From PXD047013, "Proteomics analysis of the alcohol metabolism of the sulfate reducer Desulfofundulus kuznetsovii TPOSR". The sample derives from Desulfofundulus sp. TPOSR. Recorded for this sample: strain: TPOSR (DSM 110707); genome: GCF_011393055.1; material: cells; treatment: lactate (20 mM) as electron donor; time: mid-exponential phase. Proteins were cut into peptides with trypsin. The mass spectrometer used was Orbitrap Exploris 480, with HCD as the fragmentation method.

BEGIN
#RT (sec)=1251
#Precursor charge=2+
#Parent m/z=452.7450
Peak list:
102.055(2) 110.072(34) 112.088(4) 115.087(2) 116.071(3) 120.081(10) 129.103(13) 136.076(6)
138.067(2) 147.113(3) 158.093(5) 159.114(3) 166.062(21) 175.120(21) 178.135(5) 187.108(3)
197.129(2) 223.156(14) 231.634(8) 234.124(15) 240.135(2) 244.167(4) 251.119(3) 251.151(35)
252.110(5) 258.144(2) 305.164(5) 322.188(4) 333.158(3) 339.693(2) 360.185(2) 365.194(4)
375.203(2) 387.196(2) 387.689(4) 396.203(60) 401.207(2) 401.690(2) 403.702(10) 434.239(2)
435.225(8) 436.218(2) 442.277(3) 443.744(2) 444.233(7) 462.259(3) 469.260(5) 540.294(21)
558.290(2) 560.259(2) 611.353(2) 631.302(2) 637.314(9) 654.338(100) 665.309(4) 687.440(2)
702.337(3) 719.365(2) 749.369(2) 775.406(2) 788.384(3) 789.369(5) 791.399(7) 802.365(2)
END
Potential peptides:
* LHNAFFR, near certain
PTMs: none
Formula: C43H61N13O9
Share of listed intensity explained: 67%
Bonds covered: 6 of 6
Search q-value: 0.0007
Protein: Biotin carboxylase (SAMN02745219_01776, A0A1M6GLE0)
Position in protein: 426-432
Order not shown by the fragments: none
Peak assignments: H immonium (110.072), R-NH3 immonium (112.088), F immonium (120.081), y1-NH3 (158.093), y1 (175.120), a2 (223.156), b2 (251.151), HN internal (252.110), y2-NH3 (305.164), y2 (322.188), NAF internal (333.158), b3 (365.194), y6-NH3 2+ (387.689), y6 2+ (396.203), prec-H2O 2+ (443.744), prec-NH3 2+ (444.233), y3 (469.260), y4 (540.294), y5-NH3 (637.314), y5 (654.338), y6 (791.399)